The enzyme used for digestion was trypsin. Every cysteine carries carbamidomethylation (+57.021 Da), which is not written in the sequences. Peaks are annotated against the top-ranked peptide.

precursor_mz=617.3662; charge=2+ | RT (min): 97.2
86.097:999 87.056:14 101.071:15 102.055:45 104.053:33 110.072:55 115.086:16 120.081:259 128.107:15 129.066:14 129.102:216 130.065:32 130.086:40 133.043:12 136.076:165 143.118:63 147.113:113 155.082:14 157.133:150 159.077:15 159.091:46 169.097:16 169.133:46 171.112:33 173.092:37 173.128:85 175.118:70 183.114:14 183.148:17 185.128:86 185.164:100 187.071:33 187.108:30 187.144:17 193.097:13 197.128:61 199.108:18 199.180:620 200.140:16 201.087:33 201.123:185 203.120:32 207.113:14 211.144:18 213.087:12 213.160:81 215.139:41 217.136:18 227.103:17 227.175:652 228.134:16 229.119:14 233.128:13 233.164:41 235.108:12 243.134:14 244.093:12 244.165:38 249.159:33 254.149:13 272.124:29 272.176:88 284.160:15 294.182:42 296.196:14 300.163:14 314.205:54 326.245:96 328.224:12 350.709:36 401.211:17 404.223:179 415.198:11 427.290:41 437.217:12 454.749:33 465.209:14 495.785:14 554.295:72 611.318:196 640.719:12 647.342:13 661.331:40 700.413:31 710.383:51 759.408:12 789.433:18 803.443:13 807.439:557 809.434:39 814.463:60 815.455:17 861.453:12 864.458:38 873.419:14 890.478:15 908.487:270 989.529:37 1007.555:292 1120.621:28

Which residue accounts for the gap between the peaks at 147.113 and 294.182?
The spacing comes out at 147.069. That corresponds to phenylalanine (F), residue mass 147.068.

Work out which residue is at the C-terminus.
Lysine (K).

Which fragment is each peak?
86.097 immonium L/I | 227.175 b2 | 199.180 a2 | 807.439 y7 | 1007.555 y9 | 908.487 y8 | 120.081 immonium F | 129.102 y1-H2O | 611.318 y5 | 201.123 int VT | 404.223 y7 2+ | 136.076 immonium Y | 147.113 y1 | 185.164 int LV-CO | 326.245 b3 | 173.128 int VT-CO | 213.160 int LV | 554.295 y4 | 197.128 int PV | 314.205 int LVT | 710.383 y6 | 169.133 int PV-CO | 294.182 y2 | 427.290 b4 | 130.086 y1-NH3 | 661.331 int PVGPYF | 171.112 int TP-CO | 454.749 y8 2+ | 199.108 int TP | 890.478 y8-H2O | 296.196 int LVT-H2O | 155.082 int GP | 183.114 int VT-H2O | 254.149 int PVG

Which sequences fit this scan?
ILVTPVGPYFK - 99%